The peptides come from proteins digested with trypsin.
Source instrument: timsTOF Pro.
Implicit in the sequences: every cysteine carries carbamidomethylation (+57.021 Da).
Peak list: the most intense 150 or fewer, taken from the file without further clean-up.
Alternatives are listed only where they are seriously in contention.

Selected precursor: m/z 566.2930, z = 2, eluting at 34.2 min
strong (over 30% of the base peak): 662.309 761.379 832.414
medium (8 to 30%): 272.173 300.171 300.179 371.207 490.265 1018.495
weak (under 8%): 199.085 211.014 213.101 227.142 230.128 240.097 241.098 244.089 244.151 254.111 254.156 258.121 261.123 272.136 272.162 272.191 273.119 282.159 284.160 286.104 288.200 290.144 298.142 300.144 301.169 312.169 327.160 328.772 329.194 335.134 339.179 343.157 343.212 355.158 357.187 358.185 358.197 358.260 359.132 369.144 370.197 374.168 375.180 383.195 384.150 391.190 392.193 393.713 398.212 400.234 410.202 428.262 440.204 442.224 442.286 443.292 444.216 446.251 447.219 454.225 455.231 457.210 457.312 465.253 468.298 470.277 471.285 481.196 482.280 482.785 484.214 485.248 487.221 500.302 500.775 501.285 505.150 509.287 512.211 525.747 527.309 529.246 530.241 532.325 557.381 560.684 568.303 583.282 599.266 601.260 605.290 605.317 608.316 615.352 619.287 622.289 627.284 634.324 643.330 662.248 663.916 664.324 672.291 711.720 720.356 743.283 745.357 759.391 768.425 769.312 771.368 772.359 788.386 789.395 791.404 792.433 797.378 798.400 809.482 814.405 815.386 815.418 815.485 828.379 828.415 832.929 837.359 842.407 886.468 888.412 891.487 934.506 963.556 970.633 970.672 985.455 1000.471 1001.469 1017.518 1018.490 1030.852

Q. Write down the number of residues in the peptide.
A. Its length is 10 residues.

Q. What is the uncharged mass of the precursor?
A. 1130.571 Da [(m/z − 1.00728) × 2].

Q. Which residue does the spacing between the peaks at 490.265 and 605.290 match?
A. Measured gap 115.025 versus residue mass 115.027: a match to aspartate (D).

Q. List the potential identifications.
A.
- IWAVGDVTDR (0.99)

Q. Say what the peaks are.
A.
y2 290.144
y3 391.190
y4 490.265
y5 605.290
y6 662.309
y7 761.379
y8 832.414
y9 1018.495
b2 300.171
b3 371.207
b4 470.277
y2-H2O 272.136
y2-NH3 273.119
y3-NH3 374.168
y8-H2O 814.405
y8-NH3 815.386
y9-H2O 1000.471
y9-NH3 1001.469
b2-H2O 282.159
b5-H2O 509.287
a2 272.173
a3 343.212
b4 M+1 471.285

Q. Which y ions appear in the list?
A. y2, y3, y4, y5, y6, y7, y8 and y9.